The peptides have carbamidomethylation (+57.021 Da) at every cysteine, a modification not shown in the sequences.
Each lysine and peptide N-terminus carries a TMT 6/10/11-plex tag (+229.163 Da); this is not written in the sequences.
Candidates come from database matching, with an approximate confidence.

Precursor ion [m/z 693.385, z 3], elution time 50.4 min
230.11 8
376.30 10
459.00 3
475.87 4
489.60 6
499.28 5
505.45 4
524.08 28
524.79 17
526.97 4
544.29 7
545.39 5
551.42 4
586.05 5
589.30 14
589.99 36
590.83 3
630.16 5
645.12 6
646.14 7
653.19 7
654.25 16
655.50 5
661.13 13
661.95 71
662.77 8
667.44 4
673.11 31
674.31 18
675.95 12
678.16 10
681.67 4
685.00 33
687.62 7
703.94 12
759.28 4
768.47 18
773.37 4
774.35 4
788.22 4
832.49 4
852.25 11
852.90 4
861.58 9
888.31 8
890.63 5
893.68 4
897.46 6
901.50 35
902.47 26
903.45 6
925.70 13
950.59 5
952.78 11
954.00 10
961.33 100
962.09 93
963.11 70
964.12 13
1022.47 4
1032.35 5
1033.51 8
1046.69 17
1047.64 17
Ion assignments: 376.30 is y1+ +K; 505.45 is y2+ +E; 1046.69 is y5+ +PSK; 524.08 is y5++; 589.30 is y6++ +M; 654.25 is y7++ +E; 832.49 is y10++ +EEV; 544.29 is b3+ +GQE; 673.11 is b4+ +E; 901.50 is b6+ +VE; 852.25 is b11++; 902.47 is b6+ isotope
First choice: GQEEVEMPSKEK [99%]
Formula: C81[13C]12H155N18[15N]3O29S | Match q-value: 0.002 | From protein: Protein RRP5 homolog (PDCD11, Q14690) | Residues whose order the peaks leave open: G1-Q2, P8-K10

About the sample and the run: The material is from Homo sapiens. Protein digestion was performed with trypsin. Acquisition details: instrument Orbitrap Fusion Lumos, fragmentation CID. Fragment tolerance: 0.5 m/z.